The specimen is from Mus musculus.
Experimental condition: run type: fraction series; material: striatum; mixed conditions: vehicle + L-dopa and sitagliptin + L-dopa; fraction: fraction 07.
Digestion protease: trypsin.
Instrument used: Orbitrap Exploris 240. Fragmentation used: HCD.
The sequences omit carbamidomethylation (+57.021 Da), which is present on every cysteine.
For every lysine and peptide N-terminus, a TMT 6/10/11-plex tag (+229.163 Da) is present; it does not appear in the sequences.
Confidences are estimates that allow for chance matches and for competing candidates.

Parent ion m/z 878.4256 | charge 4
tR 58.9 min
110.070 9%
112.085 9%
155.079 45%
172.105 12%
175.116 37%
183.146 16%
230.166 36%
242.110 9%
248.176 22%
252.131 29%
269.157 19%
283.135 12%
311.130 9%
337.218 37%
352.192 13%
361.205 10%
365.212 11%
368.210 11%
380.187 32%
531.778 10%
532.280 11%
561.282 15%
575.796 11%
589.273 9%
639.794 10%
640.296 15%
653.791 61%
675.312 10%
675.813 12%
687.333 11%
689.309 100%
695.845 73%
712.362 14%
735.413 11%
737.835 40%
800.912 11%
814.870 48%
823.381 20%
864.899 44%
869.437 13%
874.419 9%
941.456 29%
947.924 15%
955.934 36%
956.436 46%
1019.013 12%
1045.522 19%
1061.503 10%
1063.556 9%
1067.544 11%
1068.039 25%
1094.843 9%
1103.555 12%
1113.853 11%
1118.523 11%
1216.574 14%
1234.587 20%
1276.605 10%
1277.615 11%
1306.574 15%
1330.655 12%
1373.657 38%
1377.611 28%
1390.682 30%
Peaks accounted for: imm(R-17) = 112.085; int PG = 155.079; y1 = 175.116; intact tag = 230.166; int PGS = 242.110; int PPG = 252.131; int PGQ = 283.135; b1 = 361.205; int PGPL = 365.212; y5(2+) = 368.210; int PPGQ = 380.187; y8(2+) = 531.778; y8(2+) iso1 = 532.280; b3 = 561.282; b8(2+) = 589.273; b9(2+) = 653.791; y12-17(2+) = 687.333; b10(2+) = 689.309; y12(2+) = 695.845; y5 = 735.413; b11(2+) = 737.835; y14(2+) = 800.912; b13(2+) = 814.870; y16-17(2+) = 869.437; b16(2+) = 955.934; b16(2+) iso1 = 956.436; y19(2+) = 1019.013; y8-17 = 1045.522; y20(2+) = 1067.544; y20(2+) iso1 = 1068.039; y11-17 = 1276.605; y11-17 iso1 = 1277.615; b9 = 1306.574; y12-17 = 1373.657; b10 = 1377.611; y12 = 1390.682
Peptide matches:
#1 MAEEMREAEAPPGQPGPLPGSSPTELQYRR [probable]
Modified residues: only the fixed ones
Molecular formula: C147[13C]4H241N42[15N]O49S2
Theoretical neutral mass: 3509.7234 Da
Precursor mass error: -14.3 ppm
Explained intensity: 68%
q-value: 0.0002
From protein: Arf-GAP with coiled-coil, ANK repeat and PH domain-containing protein (Acap3, Q6NXL5)
Species: Mus musculus
Neutral mass: 3509.673 Da
Order not fixed by the main ion series: A2-E3, E4-A8, P12-G13, Q14-G16, P17-L18, P19-S22, P23-E25, L26-R29